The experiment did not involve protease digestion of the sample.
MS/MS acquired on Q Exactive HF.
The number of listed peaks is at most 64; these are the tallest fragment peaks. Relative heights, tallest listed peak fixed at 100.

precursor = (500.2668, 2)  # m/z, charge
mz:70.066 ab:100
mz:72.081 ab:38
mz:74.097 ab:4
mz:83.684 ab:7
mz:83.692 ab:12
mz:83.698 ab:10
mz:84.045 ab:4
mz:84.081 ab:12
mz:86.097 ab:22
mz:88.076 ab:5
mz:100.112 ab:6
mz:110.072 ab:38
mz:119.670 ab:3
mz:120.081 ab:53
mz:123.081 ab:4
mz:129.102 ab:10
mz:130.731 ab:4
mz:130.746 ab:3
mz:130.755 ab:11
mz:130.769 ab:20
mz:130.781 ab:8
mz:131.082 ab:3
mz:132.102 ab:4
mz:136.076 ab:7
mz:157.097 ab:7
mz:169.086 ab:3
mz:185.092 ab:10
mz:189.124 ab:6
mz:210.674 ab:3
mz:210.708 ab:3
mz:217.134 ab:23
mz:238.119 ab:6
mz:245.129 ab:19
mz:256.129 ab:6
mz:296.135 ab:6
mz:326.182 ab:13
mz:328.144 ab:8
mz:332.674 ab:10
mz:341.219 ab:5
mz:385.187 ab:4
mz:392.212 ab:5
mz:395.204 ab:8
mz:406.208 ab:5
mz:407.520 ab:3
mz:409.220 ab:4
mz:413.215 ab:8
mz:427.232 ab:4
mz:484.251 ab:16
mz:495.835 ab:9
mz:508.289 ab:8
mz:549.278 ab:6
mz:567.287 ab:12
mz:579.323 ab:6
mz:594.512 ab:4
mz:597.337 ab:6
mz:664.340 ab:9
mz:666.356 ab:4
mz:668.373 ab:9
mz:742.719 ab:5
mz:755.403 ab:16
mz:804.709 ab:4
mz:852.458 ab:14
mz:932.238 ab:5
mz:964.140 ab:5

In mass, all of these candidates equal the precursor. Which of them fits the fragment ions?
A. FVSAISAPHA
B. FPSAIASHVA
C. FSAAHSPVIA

The peptide is FPSAIASHVA (B).

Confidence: near certain, 99%
Peak labels: 70.066 -> imm P; 72.081 -> imm V; 86.097 -> imm L/I; 110.072 -> imm H; 120.081 -> imm F; 157.097 -> int PS-CO; 185.092 -> int PS; 189.124 -> y2; 217.134 -> a2; 238.119 -> int PSA-H2O; 245.129 -> b2; 256.129 -> int PSA; 296.135 -> int ASH; 326.182 -> y3; 385.187 -> b4-H2O; 395.204 -> y4-H2O; 406.208 -> b8^2+; 409.220 -> int IASH; 413.215 -> y4; 484.251 -> y5; 579.323 -> y6-H2O; 597.337 -> y6; 668.373 -> y7; 755.403 -> y8; 852.458 -> y9